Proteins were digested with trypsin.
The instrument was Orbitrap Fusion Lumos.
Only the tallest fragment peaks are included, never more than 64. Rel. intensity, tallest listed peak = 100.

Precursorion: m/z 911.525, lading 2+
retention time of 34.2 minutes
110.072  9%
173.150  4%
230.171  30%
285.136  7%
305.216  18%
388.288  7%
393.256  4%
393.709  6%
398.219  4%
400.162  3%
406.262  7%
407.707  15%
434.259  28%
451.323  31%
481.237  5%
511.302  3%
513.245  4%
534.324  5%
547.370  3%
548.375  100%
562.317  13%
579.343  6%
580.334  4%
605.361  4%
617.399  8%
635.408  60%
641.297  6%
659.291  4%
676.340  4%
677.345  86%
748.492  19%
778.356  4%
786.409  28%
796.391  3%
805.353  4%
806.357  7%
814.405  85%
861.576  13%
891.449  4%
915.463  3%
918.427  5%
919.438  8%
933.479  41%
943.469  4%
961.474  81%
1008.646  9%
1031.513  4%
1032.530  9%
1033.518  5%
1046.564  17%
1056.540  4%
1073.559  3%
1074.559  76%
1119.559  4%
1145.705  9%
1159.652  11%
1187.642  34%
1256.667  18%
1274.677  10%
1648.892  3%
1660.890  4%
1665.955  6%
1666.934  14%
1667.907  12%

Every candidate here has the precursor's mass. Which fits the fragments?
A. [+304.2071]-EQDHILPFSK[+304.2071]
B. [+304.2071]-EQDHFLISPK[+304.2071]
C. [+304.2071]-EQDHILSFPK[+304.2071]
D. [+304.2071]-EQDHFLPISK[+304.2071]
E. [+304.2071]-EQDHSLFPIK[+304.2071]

Answer: B

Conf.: 99%
Annotated peaks: y_1 (451.323); y_2 (548.375); y_3 (635.408); y_4 (748.492); y_5 (861.576); y_6 (1008.646); y_7 (1145.705); b_1 (434.259); b_2 (562.317); b_3 (677.345); b_4 (814.405); b_5 (961.474); b_5(2+) (481.237); b_6 (1074.559); b_7 (1187.642); b_8 (1274.677); y_3-18 (617.399); b_4-18 (796.391); b_5-18 (943.469); b_6-18 (1056.540); b_8-18 (1256.667); a_1 (406.262); a_2 (534.324); a_4 (786.409); a_5 (933.479); a_6 (1046.564); a_7 (1159.652); int. HF (285.136); int. HFL (398.219); int. DHF (400.162); int. HFLI (511.302); int. DHFL (513.245); immonium H (110.072); whole tag (305.216)